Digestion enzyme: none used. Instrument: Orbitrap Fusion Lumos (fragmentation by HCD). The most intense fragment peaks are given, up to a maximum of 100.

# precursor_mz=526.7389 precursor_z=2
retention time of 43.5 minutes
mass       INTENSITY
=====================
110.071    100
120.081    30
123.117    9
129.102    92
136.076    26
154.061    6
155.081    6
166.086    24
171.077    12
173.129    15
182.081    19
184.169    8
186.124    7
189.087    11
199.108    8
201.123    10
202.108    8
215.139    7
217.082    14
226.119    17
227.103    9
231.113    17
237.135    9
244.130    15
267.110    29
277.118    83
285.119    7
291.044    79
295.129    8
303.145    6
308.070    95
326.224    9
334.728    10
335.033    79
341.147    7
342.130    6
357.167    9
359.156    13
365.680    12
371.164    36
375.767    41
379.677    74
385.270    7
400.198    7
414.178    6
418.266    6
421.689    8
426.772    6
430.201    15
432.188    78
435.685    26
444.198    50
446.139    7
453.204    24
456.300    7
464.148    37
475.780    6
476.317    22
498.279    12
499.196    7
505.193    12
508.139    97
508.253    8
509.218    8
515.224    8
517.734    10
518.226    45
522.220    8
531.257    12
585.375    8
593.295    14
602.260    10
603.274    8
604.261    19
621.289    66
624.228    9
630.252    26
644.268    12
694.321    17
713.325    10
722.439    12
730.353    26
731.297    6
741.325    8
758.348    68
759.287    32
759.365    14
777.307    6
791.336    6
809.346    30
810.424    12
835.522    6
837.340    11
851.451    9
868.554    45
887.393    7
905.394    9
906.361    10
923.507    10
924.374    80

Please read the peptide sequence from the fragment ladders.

The precursor is at m/z 526.7389, its charge is 2+, and its neutral mass is 1051.463 Da.

y ions in order from the C-terminus, measured from water plus a proton (19.018):
y1 166.086: +147.068 = F
y2 295.129: +129.043 = E
y3 432.188: +137.059 = H
y4 531.257: +99.069 = V
y5 694.321: +163.064 = Y
y6 809.346: +115.025 = D
y7 924.374: +115.028 = D
Last y ion to whole peptide (MH+): 128.10 = K

Start at 1.007 (a proton) and follow the b series from the N-terminus:
b2 244.130: +243.123 = tentatively D + K, or R + S, order unknown
b3 359.156: +115.026 = D
b4 522.220: +163.064 = Y
b5 621.289: +99.069 = V
b6 758.348: +137.059 = H
b7 887.393: +129.045 = E
Between the last b ion and the whole peptide (MH+ - H2O): 147.07 = F

The peptide KDDYVHEF is the match, with a theoretical mass of 1051.461 Da.

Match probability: 0.99
Interpreted peaks:
110.071,immonium H
120.081,immonium F
136.076,immonium Y
166.086,y1
226.119,b2-H2O
227.103,b2-NH3
237.135,VH internal
244.130,b2
267.110,HE internal
277.118,y2-H2O
295.129,y2
341.147,b3-H2O
342.130,b3-NH3
359.156,b3
371.164,b6-NH3++
379.677,b6++
400.198,YVH internal
414.178,y3-H2O
432.188,y3
435.685,b7-NH3++
444.198,b7++
505.193,b4-NH3
515.224,DYVH internal
517.734,prec-H2O++
518.226,prec-NH3++
522.220,b4
531.257,y4
593.295,a5
603.274,b5-H2O
604.261,b5-NH3
621.289,b5
694.321,y5
730.353,a6
741.325,b6-NH3
758.348,b6
791.336,y6-H2O
809.346,y6
887.393,b7
906.361,y7-H2O
924.374,y7